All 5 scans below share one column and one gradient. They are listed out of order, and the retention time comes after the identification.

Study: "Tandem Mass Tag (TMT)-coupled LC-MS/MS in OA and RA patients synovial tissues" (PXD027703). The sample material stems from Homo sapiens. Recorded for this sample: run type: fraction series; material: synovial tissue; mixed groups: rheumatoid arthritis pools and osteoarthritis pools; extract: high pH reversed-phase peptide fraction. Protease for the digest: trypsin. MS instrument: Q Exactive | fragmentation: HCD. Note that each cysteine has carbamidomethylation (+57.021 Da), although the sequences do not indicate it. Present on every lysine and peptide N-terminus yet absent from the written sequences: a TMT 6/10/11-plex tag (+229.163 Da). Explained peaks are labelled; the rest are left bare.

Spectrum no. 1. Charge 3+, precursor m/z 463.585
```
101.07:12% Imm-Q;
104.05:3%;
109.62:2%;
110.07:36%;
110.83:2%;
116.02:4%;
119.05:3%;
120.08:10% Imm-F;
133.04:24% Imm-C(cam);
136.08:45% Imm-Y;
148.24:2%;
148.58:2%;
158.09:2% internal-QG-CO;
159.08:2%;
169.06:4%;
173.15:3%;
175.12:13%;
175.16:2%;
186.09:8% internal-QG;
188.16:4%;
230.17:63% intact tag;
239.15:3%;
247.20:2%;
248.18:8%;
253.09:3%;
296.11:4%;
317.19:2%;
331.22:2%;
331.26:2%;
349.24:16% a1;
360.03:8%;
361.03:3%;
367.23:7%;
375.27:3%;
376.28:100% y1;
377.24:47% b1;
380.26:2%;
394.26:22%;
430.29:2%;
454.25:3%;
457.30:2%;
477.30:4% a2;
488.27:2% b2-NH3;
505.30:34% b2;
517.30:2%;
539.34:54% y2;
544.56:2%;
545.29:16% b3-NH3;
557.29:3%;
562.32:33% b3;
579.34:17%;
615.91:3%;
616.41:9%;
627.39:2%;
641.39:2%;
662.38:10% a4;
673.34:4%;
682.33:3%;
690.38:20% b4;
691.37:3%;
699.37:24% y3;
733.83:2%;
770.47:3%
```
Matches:
  FQGQCYK | near certain
Recorded at 25.9 min

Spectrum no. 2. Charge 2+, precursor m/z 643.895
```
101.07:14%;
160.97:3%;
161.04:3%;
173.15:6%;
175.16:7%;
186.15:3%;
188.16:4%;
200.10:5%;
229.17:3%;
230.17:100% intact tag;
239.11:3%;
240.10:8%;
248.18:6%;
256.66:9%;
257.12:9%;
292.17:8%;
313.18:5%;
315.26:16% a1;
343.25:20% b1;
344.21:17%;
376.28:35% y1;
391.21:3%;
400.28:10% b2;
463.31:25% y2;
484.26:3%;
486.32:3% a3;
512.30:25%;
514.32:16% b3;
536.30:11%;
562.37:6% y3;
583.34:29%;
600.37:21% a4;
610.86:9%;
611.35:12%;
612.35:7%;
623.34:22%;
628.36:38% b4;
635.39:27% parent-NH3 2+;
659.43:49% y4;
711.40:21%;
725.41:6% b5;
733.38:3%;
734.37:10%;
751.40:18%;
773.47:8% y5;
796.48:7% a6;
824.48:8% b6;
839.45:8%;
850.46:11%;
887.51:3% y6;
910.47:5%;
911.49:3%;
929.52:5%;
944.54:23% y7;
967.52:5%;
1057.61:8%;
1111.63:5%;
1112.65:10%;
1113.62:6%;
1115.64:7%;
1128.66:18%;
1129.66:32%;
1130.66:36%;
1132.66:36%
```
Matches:
  LGNNPVSK | near certain
Recorded at 23.9 min

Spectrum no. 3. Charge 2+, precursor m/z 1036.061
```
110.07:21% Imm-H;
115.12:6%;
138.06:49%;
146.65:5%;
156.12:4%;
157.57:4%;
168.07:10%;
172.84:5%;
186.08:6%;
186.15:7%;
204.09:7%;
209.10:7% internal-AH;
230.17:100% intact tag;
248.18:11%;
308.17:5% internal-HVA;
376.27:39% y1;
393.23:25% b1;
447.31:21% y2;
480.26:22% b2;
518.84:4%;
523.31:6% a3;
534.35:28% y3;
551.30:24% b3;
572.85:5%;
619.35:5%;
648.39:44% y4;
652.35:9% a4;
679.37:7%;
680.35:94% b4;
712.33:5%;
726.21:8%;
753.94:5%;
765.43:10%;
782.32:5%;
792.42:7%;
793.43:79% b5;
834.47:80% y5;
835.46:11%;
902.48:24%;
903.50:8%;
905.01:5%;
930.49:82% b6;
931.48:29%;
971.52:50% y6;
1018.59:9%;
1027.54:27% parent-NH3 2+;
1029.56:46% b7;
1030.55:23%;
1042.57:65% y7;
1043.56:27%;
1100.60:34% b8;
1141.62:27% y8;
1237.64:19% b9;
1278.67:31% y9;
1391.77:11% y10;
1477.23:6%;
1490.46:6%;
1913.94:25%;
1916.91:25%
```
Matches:
  YSAELHVAHWNSAK | near certain
Recorded at 29.2 min

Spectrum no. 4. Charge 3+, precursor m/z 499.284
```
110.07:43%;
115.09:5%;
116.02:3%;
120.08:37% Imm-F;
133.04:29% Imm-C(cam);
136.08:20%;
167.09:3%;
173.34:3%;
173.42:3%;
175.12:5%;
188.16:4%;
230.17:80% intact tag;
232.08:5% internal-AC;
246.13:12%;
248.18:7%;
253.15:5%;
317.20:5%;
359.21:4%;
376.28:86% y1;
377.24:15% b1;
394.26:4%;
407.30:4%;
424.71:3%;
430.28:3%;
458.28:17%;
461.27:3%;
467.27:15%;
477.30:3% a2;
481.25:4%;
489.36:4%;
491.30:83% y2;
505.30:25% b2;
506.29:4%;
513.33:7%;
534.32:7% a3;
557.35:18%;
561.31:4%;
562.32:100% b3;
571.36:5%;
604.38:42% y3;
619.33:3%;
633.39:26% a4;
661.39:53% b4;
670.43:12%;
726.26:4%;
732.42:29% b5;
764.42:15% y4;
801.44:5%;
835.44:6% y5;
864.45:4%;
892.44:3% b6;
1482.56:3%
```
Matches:
  FQGVACLDK | near certain
Recorded at 34.1 min

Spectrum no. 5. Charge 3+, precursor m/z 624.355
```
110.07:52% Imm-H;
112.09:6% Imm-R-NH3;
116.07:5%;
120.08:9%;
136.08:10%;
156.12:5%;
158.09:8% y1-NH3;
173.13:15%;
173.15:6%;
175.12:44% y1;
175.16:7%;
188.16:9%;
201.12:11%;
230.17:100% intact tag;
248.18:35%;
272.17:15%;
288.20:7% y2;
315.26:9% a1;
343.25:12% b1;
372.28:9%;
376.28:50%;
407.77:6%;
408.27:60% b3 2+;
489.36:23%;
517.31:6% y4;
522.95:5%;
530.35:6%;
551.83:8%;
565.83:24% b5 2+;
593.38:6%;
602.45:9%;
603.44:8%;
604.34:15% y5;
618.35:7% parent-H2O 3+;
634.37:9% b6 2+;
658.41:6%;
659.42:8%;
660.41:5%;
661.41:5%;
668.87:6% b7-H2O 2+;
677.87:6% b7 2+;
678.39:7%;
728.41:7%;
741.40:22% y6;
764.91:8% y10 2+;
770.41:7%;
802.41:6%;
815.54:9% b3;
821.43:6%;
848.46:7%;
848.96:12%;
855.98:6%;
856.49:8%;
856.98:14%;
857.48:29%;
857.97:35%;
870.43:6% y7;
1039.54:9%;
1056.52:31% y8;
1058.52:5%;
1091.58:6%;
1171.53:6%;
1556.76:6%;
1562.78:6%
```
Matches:
  LKDWEHSQTLR | near certain
Recorded at 28.7 min